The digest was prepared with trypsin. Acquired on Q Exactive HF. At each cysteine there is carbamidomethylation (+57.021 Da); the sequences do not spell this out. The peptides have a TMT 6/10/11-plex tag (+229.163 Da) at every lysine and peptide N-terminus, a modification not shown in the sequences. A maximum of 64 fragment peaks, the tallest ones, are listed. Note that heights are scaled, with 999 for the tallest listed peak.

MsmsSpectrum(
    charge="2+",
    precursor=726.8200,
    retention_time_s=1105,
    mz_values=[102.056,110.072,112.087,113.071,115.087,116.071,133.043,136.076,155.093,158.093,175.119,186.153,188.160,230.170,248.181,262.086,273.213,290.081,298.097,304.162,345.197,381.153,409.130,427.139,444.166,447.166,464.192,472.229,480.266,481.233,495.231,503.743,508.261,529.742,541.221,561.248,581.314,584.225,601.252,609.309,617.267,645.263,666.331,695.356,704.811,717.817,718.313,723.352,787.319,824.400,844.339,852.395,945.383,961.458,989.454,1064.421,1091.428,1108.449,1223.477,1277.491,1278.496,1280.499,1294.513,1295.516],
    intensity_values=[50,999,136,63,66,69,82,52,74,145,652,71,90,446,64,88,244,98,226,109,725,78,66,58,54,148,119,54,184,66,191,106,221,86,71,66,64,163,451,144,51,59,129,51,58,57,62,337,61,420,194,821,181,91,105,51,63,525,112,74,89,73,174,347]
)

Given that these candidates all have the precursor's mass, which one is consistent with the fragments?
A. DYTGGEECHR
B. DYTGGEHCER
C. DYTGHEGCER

B - DYTGGEHCER. The counts of b and y ions that match are 12 for A, 16 for B and 13 for C.

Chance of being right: 90%
Peak annotations:
mz,ion
110.072,imm. H
852.395,b6
345.197,b1
175.119,y1
1108.449,y9
601.252,y4
230.170,intact tag
824.400,a6
723.352,b5
298.097,int. HC
508.261,b2
844.339,y7
495.231,b7^2
480.266,a2
945.383,y8
584.225,y4-NH3
447.166,y3-NH3
158.093,y1-NH3
609.309,b3
112.087,imm. R-NH3
666.331,b4
464.192,y3
304.162,y2
989.454,b7
290.081,int. CE
961.458,a7
262.086,int. CE-CO
133.043,imm. C(cam)
381.153,int. GGEH
409.130,int. EHC-H2O
581.314,a3
1091.428,y9-NH3
718.313,precursor-NH3^2
787.319,y6
427.139,int. EHC
717.817,precursor-H2O^2
136.076,imm. Y
695.356,a5
102.056,imm. E